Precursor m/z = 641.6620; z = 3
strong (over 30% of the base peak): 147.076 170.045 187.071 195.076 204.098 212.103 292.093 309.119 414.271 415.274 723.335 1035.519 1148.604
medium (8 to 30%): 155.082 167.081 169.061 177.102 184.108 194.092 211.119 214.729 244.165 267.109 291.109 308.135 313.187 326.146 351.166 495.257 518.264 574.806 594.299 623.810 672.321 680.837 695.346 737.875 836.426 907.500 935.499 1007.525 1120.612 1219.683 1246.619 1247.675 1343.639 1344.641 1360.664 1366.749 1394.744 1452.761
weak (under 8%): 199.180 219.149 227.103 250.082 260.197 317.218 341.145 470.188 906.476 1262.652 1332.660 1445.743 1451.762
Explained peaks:
147.076	y_1
184.108	a_2
187.071	y_2-NH3
194.092	b_2-H2O
195.076	b_2-NH3
204.098	y_2
212.103	b_2
308.135	b_3-H2O
309.119	b_3-NH3
313.187	int PSK
326.146	b_3
341.145	int PNE
351.166	y_3
470.188	int PNEE
594.299	int PRPNE
672.321	b_12-NH3++
680.837	b_12++
1332.660	a_12
1343.639	b_12-NH3
1344.641	b_12-NH3 isotope
1360.664	b_12
Ranking:
1. NPNPSKPRPNEELVFGQ	85%
PTMs: none; Elemental formula: C84H131N25O27; Calculated monoisotopic mass: 1921.9646 Da; Precursor mass error: -0.2 ppm; Matched intensity: 44%; Backbone bonds with an ion: 6 of 16; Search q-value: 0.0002; Protein: Branched-chain-amino-acid aminotransferase, mitochondrial (BAT1, P38891); Observed mass: 1921.964 Da

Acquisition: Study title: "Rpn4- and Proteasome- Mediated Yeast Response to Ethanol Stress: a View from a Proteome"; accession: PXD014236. Species of origin: Saccharomyces cerevisiae. Recorded for this sample: medium: YPD. The enzyme used for digestion was trypsin. Measurements were performed with Q Exactive HF as the instrument.